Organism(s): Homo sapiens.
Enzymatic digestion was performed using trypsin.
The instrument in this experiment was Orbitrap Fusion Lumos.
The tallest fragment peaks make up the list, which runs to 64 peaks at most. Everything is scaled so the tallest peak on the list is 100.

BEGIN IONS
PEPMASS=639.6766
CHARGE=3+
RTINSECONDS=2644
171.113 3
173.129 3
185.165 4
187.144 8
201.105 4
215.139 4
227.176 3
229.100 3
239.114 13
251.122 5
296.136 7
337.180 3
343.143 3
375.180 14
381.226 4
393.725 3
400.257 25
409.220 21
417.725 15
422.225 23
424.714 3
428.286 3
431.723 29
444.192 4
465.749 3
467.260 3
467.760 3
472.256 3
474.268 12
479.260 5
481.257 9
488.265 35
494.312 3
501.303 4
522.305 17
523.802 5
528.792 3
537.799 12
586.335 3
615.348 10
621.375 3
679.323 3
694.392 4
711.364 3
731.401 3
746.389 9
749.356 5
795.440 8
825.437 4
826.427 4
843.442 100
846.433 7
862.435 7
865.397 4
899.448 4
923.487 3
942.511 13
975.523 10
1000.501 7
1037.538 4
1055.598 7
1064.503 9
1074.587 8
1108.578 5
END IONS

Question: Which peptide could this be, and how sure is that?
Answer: HKQHSMILVPMNTPGVK
Assignment confidence: high

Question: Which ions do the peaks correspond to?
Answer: internal PM-CO = 201.105, internal IL = 227.176, internal PM = 229.100, internal PMN = 343.143, b6++ = 375.180, y4 = 400.257, y8++ = 422.225, b7++ = 431.723, internal PMNT = 444.192, b8-H2O++ = 479.260, b8++ = 488.265, y5 = 501.303, b9-H2O++ = 528.792, b9++ = 537.799, y6 = 615.348, y7 = 746.389, b6 = 749.356, y8-H2O = 825.437, y8 = 843.442, b7 = 862.435, y9 = 942.511, b8 = 975.523, y10 = 1055.598, b9 = 1074.587

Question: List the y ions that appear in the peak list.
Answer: y4, y5, y6, y7, y8, y9 and y10.

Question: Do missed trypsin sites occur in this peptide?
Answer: 1 missed, following K2.